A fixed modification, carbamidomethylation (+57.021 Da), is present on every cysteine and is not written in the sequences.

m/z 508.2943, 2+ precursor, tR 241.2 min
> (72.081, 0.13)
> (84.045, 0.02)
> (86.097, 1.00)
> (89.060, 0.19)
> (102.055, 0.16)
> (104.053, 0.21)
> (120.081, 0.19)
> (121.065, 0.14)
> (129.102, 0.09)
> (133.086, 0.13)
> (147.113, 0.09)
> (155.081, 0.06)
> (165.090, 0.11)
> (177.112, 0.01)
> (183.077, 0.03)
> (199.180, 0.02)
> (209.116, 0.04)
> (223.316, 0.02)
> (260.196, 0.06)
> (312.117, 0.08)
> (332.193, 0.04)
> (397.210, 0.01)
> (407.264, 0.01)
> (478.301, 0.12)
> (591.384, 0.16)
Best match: [-17.0265]-QAEILAFIK [0.99]
Calculated mass: 1014.5750 Da
Precursor mass error: -0.9 ppm
Matched intensity: 67%
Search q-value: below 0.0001
Protein's organism: Pseudomonas putida
Residues the ladder does not order: Q1-A2
Ions assigned:
> (72.081, 0.13) (?)
> (84.045, 0.02) (a1)
> (86.097, 1.00) (imm L/I)
> (89.060, 0.19) (?)
> (102.055, 0.16) (imm E)
> (104.053, 0.21) (?)
> (120.081, 0.19) (imm F)
> (121.065, 0.14) (?)
> (129.102, 0.09) (y1-H2O)
> (133.086, 0.13) (?)
> (147.113, 0.09) (y1)
> (155.081, 0.06) (a2)
> (165.090, 0.11) (?)
> (177.112, 0.01) (?)
> (183.077, 0.03) (b2)
> (199.180, 0.02) (?)
> (209.116, 0.04) (?)
> (223.316, 0.02) (?)
> (260.196, 0.06) (y2)
> (312.117, 0.08) (b3)
> (332.193, 0.04) (int. LAF)
> (397.210, 0.01) (?)
> (407.264, 0.01) (y3)
> (478.301, 0.12) (y4)
> (591.384, 0.16) (y5)

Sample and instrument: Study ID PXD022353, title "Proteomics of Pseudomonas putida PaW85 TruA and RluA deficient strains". The specimen is from Pseudomonas putida KT2440. The study asks how loss of the tRNA pseudouridine synthases TruA or RluA changes the proteome of Pseudomonas putida, in relation to an elevated mutation frequency. Wild-type, truA deletion and rluA deletion strains were grown in three independent cultures each to mid-log phase and compared by label-free whole-cell proteomics. Cleaved with trypsin. The instrument used was LTQ Orbitrap XL.